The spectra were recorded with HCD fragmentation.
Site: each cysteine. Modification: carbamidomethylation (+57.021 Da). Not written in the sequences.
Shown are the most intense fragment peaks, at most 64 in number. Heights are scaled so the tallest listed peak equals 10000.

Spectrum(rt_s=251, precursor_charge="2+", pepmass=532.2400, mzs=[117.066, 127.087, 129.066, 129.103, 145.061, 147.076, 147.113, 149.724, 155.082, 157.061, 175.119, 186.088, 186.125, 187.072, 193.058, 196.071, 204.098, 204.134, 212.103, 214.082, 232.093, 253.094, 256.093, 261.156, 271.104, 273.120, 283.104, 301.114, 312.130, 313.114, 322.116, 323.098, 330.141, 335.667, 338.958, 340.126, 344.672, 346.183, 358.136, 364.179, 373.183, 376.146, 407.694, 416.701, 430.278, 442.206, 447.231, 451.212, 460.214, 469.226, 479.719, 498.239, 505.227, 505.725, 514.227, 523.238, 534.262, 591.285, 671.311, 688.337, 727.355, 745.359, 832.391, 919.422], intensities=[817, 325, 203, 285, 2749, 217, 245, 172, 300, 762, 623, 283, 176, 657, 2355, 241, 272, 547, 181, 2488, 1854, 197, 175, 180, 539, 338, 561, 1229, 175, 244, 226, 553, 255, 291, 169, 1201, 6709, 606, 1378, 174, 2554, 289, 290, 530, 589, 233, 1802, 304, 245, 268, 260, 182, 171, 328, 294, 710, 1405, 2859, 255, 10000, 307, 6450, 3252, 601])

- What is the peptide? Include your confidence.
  {"SGSSGPGSTGNR": "99%"}

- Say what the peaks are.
  117.066 = a(2) | 127.087 = internal-GP-CO | 145.061 = b(2) | 155.082 = internal-GP | 175.119 = y(1) | 204.098 = a(3) | 212.103 = internal-GPG | 214.082 = b(3)-H2O | 232.093 = b(3) | 273.120 = internal-TGN | 301.114 = b(4)-H2O | 335.667 = y(7)-H2O²⁺ | 344.672 = y(7)²⁺ | 346.183 = y(3) | 358.136 = b(5)-H2O | 364.179 = y(8)-H2O²⁺ | 373.183 = y(8)²⁺ | 376.146 = b(5) | 407.694 = y(9)-H2O²⁺ | 416.701 = y(9)²⁺ | 447.231 = y(4) | 451.212 = y(10)-H2O²⁺ | 460.214 = y(10)²⁺ | 479.719 = y(11)-H2O²⁺ | 514.227 = internal-PGSTGN | 523.238 = precursor-H2O²⁺ | 534.262 = y(5) | 591.285 = y(6) | 671.311 = y(7)-NH3 | 688.337 = y(7) | 727.355 = y(8)-H2O | 745.359 = y(8) | 832.391 = y(9) | 919.422 = y(10)

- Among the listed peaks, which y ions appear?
  y1, y3, y4, y5, y6, y7, y8, y9 and y10.